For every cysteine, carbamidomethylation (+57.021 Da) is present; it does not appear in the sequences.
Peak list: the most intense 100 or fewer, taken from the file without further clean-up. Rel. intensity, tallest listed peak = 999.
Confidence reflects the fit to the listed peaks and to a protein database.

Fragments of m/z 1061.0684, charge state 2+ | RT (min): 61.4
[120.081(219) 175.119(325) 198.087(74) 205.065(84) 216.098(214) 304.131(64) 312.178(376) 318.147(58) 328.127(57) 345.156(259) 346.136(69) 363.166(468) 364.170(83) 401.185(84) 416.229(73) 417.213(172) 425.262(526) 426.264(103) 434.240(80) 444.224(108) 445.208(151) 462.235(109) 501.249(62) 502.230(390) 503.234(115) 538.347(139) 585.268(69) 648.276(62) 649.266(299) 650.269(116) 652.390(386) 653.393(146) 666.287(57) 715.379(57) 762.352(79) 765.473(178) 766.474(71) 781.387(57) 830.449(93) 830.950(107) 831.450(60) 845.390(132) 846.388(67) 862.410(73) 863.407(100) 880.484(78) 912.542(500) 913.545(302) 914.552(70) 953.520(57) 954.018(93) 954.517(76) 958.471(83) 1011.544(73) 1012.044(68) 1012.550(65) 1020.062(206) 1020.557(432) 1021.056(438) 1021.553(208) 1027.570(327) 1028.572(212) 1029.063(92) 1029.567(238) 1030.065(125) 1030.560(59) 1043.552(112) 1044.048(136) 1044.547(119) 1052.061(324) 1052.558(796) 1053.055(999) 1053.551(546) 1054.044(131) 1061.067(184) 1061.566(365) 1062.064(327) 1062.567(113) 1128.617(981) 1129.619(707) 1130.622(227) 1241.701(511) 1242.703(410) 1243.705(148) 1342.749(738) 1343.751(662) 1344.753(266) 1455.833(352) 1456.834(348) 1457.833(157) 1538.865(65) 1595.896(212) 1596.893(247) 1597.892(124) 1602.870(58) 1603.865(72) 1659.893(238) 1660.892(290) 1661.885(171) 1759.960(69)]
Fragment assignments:
  175.119 y1 +R
  312.178 y2 +H
  425.262 y3 +L
  538.347 y4 +I
  652.390 y5 +N
  765.473 y6 +I
  912.542 y7 +F
  1027.570 y8 +D
  1128.617 y9 +T
  1241.701 y10 +I
  1342.749 y11 +T
  1455.833 y12 +L
  1602.870 y13 +M(ox)
  1659.893 y14 +G
  830.449 y14 2+
  953.520 y16 2+ +FV
  216.098 b2 +QS
  363.166 b3 +F
  462.235 b4 +V
  666.287 b6 +GM(ox)
  1538.865 y13-CH4SO
  1595.896 y14-CH4SO
  198.087 b2-H2O
  345.156 b3-H2O
  346.136 b3-NH3
  444.224 b4-H2O
  445.208 b4-NH3
  501.249 b5-H2O
  502.230 b5-NH3
  648.276 b6-H2O
  649.266 b6-NH3
  715.379 b7-CH4SO
  762.352 b7-NH3
  862.410 b8-H2O
  1030.560 b10-CH4SO
  434.240 a4
  1029.063 precursor-CH4SO 2+
  1052.061 precursor-H2O 2+
  1052.558 precursor-NH3 2+
  1061.067 precursor 2+
  205.065 internal GM(ox)
  304.131 internal VGM(ox)
  318.147 internal GM(ox)L
  120.081 immonium F
  364.170 b3 M+1
  426.264 y3 M+1
  503.234 b5-NH3 M+1
  650.269 b6-NH3 M+1
  653.393 y5 M+1
  766.474 y6 M+1
  830.950 y14 2+ M+1
  831.450 y14 2+ M+2
  913.545 y7 M+1
  914.552 y7 M+2
  954.018 y16 2+ M+1
  954.517 y16 2+ M+2
  1028.572 y8 M+1
  1029.567 y8 M+2
  1053.055 precursor-NH3 2+ M+1
  1053.551 precursor-NH3 2+ M+2
  1054.044 precursor-NH3 2+ M+3
  1061.566 precursor 2+ M+1
  1062.064 precursor 2+ M+2
  1062.567 precursor 2+ M+3
  1129.619 y9 M+1
  1130.622 y9 M+2
  1242.703 y10 M+1
  1243.705 y10 M+2
  1343.751 y11 M+1
  1344.753 y11 M+2
  1456.834 y12 M+1
  1457.833 y12 M+2
  1596.893 y14-CH4SO M+1
  1597.892 y14-CH4SO M+2
  1603.865 y13 M+1
  1660.892 y14 M+1
  1661.885 y14 M+2
Rank 1: QSFVGM(ox)LTITDFINILHR
Chance of being right: 0.99
Lower-ranked matches: none
Mods: oxidation on M6
Chemical formula: C96H153N25O27S
Bond coverage: 16 of 17

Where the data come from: The biological source of the sample is Homo sapiens. For digestion, trypsin was used. The data were collected using HCD fragmentation.